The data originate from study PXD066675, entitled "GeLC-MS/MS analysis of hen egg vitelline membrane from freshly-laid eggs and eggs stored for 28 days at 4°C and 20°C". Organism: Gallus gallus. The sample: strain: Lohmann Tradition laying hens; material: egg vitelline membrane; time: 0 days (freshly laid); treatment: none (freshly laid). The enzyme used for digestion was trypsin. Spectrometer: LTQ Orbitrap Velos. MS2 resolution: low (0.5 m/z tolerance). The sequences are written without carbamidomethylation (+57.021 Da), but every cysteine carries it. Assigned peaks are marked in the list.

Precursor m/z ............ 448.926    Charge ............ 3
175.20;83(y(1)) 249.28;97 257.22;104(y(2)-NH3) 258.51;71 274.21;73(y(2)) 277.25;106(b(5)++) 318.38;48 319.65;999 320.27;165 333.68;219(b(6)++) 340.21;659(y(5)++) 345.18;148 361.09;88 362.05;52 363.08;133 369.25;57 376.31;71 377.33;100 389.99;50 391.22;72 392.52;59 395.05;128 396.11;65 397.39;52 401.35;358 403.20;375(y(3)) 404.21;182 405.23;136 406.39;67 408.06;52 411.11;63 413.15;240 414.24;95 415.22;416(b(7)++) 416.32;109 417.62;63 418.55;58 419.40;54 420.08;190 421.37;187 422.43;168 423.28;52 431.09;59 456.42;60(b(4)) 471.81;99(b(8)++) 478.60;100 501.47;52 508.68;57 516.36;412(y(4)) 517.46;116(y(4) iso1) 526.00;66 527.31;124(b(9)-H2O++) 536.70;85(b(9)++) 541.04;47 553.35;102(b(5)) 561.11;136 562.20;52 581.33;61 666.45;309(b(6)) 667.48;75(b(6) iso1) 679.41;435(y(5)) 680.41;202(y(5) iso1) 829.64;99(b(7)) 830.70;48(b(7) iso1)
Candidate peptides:
1. ALRDPIYIEVR 99%
Modified residues: none; Elemental formula: C61H101N17O17; Share of listed intensity explained: 45%; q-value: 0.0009; Protein: Zona pellucida sperm-binding protein 4 (ZBP, Q9W645); Residues: 350-360; Protein's organism: Gallus gallus; Measured neutral mass: 1343.756 Da